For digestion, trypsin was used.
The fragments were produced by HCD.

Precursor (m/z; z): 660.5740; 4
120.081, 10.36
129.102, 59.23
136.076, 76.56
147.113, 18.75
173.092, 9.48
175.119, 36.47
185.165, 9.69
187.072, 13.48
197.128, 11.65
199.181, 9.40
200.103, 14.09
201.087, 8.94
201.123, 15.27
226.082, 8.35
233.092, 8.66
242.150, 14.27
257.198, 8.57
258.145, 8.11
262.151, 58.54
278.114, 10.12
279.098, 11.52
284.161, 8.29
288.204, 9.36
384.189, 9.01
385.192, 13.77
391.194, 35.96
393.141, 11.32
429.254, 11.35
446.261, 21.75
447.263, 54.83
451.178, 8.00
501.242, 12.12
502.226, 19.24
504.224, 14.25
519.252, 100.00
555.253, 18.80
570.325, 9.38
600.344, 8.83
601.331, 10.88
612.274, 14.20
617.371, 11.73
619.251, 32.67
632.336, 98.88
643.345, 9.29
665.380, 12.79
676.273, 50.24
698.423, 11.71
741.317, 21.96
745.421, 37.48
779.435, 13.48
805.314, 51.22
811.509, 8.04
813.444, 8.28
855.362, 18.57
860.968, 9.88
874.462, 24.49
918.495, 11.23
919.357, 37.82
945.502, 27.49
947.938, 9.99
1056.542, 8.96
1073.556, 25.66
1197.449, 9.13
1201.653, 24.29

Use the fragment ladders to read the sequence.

The neutral mass of the precursor (m/z 660.5740, 4+) is 2638.267 Da.

y series | from C-terminus | start H2O + H+ (19.018):
y1 175.119: +156.101 = R
y2 262.151: +87.032 = S
y3 391.194: +129.043 = E
y4 519.252: +128.058 = Q
y5 632.336: +113.084 = L/I
y6 745.421: +113.085 = L/I
y7 874.462: +129.041 = E
y8 945.502: +71.040 = A
y9 1073.556: +128.054 = Q
y10 1201.653: +128.097 = K
MH+ exceeds the last y ion by 1437.62, corresponding to unidentified residues

b ladder, starting at 1.007 for a proton, read from the N-terminus:
b(n) 504.224: +503.217 = unidentified residues
b(n) 619.251: +115.027 = D
b(n) 676.273: +57.022 = G
b(n) 805.314: +129.041 = E
b(n) 919.357: +114.043 = N
b(n) 1197.449: +278.092 = a gap, perhaps D + Y, or F + M, or M + M(+15.99)

The complement of y 1201.653 lies 241.18 from b 1197.449: a gap, perhaps K + L/I

The steps fix (503.217 Da)DGEN(278.092 Da)(241.18 Da)KQAELLQESR, where a mass stands for residues that they leave open. L is written for L/I.

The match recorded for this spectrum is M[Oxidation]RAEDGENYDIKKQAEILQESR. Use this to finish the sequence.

503.217 = M[Oxidation]RAE (calculated 503.216)
278.092 = YD (calculated 278.090)
241.18 = IK (calculated 241.179)
Total: 2638.266 Da calculated, 2638.267 Da from the precursor.

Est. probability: 99%
Explained peaks:
* 136.076 = immonium Y
* 173.092 = internal-AE-CO
* 175.119 = y_1
* 187.072 = internal-GE
* 200.103 = internal-QA
* 201.087 = internal-AE
* 242.150 = internal-LQ
* 257.198 = internal-KK
* 262.151 = y_2
* 278.114 = internal-NY
* 279.098 = internal-YD
* 391.194 = y_3
* 393.141 = internal-NYD
* 451.178 = b_8-H2O^2+
* 501.242 = y_4-H2O
* 502.226 = y_4-NH3
* 504.224 = b_4
* 519.252 = y_4
* 555.253 = b_5-CH4SO
* 601.331 = y_10^2+
* 612.274 = b_6-CH4SO
* 619.251 = b_5
* 632.336 = y_5
* 665.380 = y_11^2+
* 676.273 = b_6
* 741.317 = b_7-CH4SO
* 745.421 = y_6
* 779.435 = y_13^2+
* 805.314 = b_7
* 855.362 = b_8-CH4SO
* 860.968 = y_14^2+
* 874.462 = y_7
* 919.357 = b_8
* 945.502 = y_8
* 947.938 = b_16^2+
* 1056.542 = y_9-NH3
* 1073.556 = y_9
* 1197.449 = b_10
* 1201.653 = y_10